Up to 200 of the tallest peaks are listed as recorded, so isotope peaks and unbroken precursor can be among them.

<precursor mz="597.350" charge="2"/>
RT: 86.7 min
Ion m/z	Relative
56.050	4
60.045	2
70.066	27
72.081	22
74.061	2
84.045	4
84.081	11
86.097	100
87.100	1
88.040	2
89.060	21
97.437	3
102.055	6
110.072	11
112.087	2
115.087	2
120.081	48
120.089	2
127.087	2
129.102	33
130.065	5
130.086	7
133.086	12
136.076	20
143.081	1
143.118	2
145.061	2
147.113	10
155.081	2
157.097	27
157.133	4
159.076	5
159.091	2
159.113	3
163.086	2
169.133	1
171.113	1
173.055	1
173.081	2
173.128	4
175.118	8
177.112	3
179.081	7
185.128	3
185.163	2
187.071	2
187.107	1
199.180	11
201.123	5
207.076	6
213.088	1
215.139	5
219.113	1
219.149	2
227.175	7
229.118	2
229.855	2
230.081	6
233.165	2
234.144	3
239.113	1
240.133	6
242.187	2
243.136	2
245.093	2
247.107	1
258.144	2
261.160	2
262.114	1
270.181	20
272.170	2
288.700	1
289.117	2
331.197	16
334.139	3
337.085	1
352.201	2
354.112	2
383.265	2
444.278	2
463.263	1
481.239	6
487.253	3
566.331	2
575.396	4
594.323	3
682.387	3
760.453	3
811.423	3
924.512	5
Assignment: [Carbamyl]-LLLETHLPSK 0.90
Modified residues: carbamylation on the N-terminus | Calculated monoisotopic mass: 1192.6816 Da | Bond coverage: 8 of 9 | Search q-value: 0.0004 | Protein match: Nucleolar protein 56 (NOP56, O00567)
Peak labels:
mz,ion
147.113,y1
234.144,y2
331.197,y3
444.278,y4
682.387,y6
811.423,y7
924.512,y8
157.097,b1
270.181,b2
383.265,b3
130.086,y1-17
129.102,a1
242.187,a2
199.180,int LL-28
215.139,int LE-28
227.175,int LL
239.113,int TH
243.136,int LE
481.239,int LETH
60.045,immonium S
70.066,immonium P
74.061,immonium T
84.045,immonium E-18
84.081,immonium K-17
86.097,immonium L/I
102.055,immonium E
110.072,immonium H
87.100,immonium L/I iso1

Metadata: The sample is from Homo sapiens. SH-SY5Y pellets lysed in urea/thiourea/C7BzO, reduced (TCEP), acrylamide-alkylated, trypsin digested, C18 cleaned; pooled digest reacted with tyrosinase (borate, ascorbate, hydroxylamine, 30 °C 4 h), 3 kDa filtered; nanoLC C18 140 min, Q Exactive Plus DDA top12. The sample: strain: SH-SY5Y; material: cell lysate tryptic digest (pooled, untreated cells); treatment: tyrosinase conversion; dose: tyrosinase:peptide 1:1. Protease for the digest: trypsin.